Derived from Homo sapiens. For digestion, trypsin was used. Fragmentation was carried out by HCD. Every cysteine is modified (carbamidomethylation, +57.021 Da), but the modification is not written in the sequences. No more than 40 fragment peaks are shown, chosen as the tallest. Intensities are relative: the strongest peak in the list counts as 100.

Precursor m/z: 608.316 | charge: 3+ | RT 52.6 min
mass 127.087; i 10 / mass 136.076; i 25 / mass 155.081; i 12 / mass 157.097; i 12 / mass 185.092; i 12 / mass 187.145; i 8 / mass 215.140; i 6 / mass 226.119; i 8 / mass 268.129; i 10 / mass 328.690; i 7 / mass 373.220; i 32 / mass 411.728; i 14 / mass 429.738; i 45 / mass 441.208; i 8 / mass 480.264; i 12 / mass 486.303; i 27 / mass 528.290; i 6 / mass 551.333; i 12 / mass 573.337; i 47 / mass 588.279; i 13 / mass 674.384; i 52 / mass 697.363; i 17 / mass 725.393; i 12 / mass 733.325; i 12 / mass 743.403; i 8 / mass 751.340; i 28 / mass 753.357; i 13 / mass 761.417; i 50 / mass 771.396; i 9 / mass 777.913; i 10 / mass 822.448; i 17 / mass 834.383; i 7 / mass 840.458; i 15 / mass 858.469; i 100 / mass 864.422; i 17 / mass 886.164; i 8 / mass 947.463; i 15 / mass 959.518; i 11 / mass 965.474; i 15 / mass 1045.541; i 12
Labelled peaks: y3 +SPR(+14.02) = 373.220, y4 +L = 486.303, y5 +S = 573.337, y6 +T = 674.384, y7 +S = 761.417, y8 +P = 858.469, y8^2 = 429.738, y9 +T = 959.518, y9^2 = 480.264, b2 +GP = 155.081, b3 +A = 226.119, b5 +SQ = 441.208, b6 +F = 588.279, b7 +Y = 751.340, b8 +I = 864.422, b9 +T = 965.474, y6-18^2 = 328.690, y7-18 = 743.403, y8-18 = 840.458, y10-17^2 = 528.290, b7-18 = 733.325, b9-18 = 947.463, a2 = 127.087, PS-28 internal = 157.097, PS internal = 185.092, IT-28 internal = 187.145, IT internal = 215.140, Imm-Y = 136.076
Best match: GPASQFYITPSTSLSPR(+14.02) [confident]
Theoretical neutral mass: 1821.9261 Da | Intensity explained: 81% | Backbone bonds with an ion: 12 of 16 | From protein: YLP motif-containing protein 1 (YLPM1, P49750) | Protein positions: 815-831 | Residues whose order the peaks leave open: G1-P2, S4-Q5, S15-R17